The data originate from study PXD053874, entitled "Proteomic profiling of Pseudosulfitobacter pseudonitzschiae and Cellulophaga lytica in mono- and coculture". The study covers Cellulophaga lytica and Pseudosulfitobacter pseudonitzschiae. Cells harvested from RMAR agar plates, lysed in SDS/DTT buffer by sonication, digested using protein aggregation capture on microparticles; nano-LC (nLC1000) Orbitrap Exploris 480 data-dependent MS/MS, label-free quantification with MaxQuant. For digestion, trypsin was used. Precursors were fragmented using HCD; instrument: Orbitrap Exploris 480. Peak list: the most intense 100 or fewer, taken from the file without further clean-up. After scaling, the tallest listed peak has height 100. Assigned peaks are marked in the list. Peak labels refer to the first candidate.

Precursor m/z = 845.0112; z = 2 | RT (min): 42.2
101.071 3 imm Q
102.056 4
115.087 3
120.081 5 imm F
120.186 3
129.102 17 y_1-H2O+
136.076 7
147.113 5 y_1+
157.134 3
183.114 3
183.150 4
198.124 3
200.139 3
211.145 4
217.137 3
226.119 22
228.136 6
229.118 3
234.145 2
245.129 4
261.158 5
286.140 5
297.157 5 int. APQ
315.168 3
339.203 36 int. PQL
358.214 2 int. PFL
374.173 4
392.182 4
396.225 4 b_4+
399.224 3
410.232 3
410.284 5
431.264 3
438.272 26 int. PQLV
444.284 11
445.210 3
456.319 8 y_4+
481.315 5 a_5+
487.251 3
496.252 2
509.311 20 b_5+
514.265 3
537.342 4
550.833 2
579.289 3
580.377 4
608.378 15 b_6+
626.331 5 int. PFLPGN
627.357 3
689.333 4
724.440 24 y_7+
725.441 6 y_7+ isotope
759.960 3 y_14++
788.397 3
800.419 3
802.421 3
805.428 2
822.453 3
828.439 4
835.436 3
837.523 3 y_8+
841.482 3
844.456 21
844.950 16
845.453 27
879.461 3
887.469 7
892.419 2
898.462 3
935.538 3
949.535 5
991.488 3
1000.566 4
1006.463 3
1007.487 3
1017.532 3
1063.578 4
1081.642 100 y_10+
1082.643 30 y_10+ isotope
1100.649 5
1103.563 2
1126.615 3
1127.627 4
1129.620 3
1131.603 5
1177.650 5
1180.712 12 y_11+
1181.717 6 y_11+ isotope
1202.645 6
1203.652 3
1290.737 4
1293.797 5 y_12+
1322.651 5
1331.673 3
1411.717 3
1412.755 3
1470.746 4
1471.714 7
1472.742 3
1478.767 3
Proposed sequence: VAPQLVPFLPGNPVIK, almost certain
Calculated monoisotopic mass: 1688.0025 Da
Precursor mass error: +3.2 ppm
Intensity explained: 49%
Protein: Glycine dehydrogenase (decarboxylating) (gcvP, F0RED0)
Taxon: Cellulophaga lytica
Measured neutral mass: 1688.008 Da
Cleavage: one end was not made by the enzyme